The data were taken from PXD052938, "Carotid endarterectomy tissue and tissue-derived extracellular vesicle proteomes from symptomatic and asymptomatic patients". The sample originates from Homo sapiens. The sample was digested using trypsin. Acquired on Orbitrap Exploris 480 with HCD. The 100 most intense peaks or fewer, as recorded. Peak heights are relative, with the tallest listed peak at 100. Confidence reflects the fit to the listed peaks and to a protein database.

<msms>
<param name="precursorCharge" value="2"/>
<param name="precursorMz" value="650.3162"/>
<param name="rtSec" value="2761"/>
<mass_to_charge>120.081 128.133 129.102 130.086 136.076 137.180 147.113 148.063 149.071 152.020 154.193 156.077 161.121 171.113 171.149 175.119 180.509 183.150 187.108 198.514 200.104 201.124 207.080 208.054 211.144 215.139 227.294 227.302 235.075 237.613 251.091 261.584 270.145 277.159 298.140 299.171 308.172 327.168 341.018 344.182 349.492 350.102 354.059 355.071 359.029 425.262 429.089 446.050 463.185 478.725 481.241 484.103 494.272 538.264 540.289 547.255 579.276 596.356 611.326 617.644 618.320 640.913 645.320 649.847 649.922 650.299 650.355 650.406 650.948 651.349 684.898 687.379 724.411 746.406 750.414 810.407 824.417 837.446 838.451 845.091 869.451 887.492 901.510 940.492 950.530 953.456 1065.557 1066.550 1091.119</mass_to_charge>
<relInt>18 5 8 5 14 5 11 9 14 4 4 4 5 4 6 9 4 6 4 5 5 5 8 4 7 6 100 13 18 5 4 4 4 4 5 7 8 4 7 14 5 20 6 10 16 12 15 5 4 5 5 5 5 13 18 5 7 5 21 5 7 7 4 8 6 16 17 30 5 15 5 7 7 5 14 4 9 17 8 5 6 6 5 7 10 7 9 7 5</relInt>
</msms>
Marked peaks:
344.18,y(3) +PID
481.24,y(4) +H
538.26,y(5) +G
750.41,y(7) +VI
837.45,y(8) +S
950.53,y(9) +L
1065.56,y(10) +D
235.08,b(2) +M[+15.9949]S
350.10,b(3) +D
463.19,b(4) +L
478.73,b(9)^2+
207.08,a(2)
618.32,p-CH4SO^2+
838.45,y(8) isotope
Assignment: M[+15.9949]SDLSVIGHPID
Assignment confidence: 0.99
Alternative assignments: none
Theoretical neutral mass: 1298.6177 Da
Explained intensity: 19%
Source protein: Versican core protein (VCAN, P13611)
Residues: 1337-1348
Measured neutral mass: 1298.618 Da